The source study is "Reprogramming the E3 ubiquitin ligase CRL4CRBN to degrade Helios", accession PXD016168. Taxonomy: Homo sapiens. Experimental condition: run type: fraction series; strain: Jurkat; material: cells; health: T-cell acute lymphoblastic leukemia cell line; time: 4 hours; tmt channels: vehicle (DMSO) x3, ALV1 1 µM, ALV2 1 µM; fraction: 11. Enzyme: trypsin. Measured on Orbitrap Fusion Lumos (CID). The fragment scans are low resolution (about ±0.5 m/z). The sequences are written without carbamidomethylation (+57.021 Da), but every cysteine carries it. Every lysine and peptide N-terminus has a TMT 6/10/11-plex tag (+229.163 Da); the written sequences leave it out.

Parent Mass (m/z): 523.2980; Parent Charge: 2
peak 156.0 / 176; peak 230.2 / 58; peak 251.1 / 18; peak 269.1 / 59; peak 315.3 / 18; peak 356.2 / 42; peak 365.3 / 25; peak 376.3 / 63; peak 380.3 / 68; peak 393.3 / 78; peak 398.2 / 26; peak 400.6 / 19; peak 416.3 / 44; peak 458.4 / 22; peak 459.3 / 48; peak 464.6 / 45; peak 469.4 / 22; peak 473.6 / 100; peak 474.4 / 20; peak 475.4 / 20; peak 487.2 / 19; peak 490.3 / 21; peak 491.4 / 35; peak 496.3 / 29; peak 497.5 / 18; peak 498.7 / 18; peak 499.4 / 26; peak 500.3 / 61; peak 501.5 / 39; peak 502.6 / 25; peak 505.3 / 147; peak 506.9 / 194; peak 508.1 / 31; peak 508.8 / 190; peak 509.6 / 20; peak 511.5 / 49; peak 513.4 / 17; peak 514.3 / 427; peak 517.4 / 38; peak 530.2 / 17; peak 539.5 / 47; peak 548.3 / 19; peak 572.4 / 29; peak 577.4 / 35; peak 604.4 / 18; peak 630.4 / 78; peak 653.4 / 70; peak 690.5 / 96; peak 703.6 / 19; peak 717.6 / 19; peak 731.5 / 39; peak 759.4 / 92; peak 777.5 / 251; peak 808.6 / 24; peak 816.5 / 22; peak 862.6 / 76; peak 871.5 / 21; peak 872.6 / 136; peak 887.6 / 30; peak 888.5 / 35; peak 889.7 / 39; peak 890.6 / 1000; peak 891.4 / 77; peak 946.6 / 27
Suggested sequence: YPSLSLH [0.90]; or YPSLSIH [0.05]
The sequence fits with Ile and with Leu.
Mods: only the fixed ones
Molecular formula: C46[13C]4H77N10[15N]O13
Calculated mass: 1044.5807 Da
Mass error: +0.7 ppm
Bond coverage: 6 of 6
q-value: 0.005
Measured neutral mass: 1044.581 Da
Termini: one end was not made by the enzyme
Residues whose order the peaks leave open: none
Labelled peaks (best match):
156.0  y1
269.1  y2
356.2  y3
469.4  y4
653.4  y6
393.3  b1
490.3  b2
577.4  b3
690.5  b4
777.5  b5
890.6  b6
759.4  b5-18
872.6  b6-18
365.3  a1
862.6  a6
514.3  precursor-18^2+
891.4  b6 isotope